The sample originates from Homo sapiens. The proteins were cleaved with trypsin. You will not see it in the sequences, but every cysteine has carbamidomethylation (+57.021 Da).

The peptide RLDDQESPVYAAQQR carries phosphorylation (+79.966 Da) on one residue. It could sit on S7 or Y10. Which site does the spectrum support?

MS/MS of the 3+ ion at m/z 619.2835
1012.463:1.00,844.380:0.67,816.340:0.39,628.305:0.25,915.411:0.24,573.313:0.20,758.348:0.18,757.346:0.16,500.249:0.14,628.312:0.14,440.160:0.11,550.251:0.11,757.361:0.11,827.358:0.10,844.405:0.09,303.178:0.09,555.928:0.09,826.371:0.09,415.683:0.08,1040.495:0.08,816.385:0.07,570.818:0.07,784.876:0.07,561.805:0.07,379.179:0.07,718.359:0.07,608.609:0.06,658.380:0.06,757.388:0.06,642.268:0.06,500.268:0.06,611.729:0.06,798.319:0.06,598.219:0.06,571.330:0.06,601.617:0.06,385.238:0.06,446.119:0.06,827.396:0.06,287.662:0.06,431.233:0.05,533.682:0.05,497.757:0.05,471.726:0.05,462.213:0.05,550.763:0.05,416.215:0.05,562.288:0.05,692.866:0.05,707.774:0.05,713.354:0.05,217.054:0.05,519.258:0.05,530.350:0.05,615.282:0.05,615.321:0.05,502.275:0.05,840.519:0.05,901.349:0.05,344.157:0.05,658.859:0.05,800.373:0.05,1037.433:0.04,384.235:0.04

Fits Y10, not S7: y6+ at 816.340, b7+ at 844.380 and y8+ at 1012.463. The residue carrying it is Y10: RLDDQESPVY[Phospho]AAQQR.

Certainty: 0.99
Marked peaks: [(303.178, "y2+"), (431.233, "y3+"), (502.275, "y4+"), (573.313, "y5+"), (816.340, "y6+"), (915.411, "y7+"), (1012.463, "y8+"), (550.251, "y9++"), (500.249, "b4+"), (628.305, "b5+"), (757.346, "b6+"), (379.179, "b6++"), (844.380, "b7+"), (1040.495, "b9+"), (642.268, "b10++"), (826.371, "b7-H2O+"), (827.358, "b7-NH3+"), (462.213, "b8-H2O++"), (816.385, "a7+"), (440.160, "internal-PVY[Phospho]")]